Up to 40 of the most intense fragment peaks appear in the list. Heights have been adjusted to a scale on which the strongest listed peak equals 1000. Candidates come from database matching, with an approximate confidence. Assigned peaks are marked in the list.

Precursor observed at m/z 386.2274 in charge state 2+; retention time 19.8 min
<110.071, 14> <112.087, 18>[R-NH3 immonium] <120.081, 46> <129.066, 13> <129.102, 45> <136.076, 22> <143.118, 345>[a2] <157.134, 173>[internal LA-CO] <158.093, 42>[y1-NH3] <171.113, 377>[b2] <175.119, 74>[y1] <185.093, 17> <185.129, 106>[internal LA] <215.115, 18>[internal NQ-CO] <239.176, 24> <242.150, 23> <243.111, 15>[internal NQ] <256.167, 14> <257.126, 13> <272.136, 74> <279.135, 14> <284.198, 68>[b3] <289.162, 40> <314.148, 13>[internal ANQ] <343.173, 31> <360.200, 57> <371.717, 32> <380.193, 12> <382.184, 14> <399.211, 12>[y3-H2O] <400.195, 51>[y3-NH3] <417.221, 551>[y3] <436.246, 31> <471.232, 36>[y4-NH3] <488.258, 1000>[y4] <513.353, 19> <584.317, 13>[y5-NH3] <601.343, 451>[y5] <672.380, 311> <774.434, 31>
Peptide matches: {"GLLANQR": 0.75, "GLLAQNR": 0.20}
The order of two neighbouring residues is in doubt.
Neutral mass: 770.440 Da

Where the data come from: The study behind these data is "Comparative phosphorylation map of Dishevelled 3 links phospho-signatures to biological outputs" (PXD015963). Source species: Homo sapiens. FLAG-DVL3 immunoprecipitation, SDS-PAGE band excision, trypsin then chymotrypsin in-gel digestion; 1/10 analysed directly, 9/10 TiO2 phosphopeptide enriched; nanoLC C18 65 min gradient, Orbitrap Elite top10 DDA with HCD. Enzyme: trypsin. Recorded with HCD fragmentation (instrument: LTQ Orbitrap Elite).